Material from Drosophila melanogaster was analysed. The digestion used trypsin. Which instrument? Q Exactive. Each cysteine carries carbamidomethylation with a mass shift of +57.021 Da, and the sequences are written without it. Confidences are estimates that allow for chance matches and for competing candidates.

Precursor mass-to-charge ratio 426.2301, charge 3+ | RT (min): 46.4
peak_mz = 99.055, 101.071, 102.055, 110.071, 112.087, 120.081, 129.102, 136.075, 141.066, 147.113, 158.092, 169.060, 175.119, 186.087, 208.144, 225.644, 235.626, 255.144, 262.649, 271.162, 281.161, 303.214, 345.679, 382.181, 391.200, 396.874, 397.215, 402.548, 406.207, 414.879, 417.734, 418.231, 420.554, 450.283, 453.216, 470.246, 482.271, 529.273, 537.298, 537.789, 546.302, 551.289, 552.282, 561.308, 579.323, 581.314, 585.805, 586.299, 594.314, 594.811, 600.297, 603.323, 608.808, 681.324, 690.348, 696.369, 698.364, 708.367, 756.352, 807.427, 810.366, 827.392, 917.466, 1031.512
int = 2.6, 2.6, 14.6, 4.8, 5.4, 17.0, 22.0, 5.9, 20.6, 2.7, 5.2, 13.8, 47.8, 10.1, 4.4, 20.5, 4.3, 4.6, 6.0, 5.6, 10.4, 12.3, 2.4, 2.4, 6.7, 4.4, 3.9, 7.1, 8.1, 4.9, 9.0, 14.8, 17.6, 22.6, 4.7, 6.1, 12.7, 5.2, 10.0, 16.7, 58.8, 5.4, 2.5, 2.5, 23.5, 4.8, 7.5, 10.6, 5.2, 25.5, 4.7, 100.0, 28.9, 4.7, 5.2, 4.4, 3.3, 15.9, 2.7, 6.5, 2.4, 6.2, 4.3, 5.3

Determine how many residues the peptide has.
10 residues.

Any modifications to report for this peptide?
No, nothing to report.

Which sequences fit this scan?
ANQRVEEFKR
Conf.: 99%

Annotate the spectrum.
175.119: y1
303.214: y2
450.283: y3
225.644: y3++
579.323: y4
708.367: y5
807.427: y6
482.271: y7++
546.302: y8++
603.323: y9++
402.548: y9+++
186.087: b2
470.246: b4
235.626: b4++
698.364: b6
827.392: b7
561.308: y4-H2O
281.161: y4-H2O++
690.348: y5-H2O
345.679: y5-H2O++
537.298: y8-H2O++
537.789: y8-NH3++
594.314: y9-H2O++
594.811: y9-NH3++
169.060: b2-NH3
453.216: b4-NH3
552.282: b5-NH3
681.324: b6-NH3
810.366: b7-NH3
158.092: a2
420.554: precursor-NH3+++
101.071: imm(Q)
102.055: imm(E)
112.087: imm(R-NH3)
120.081: imm(F)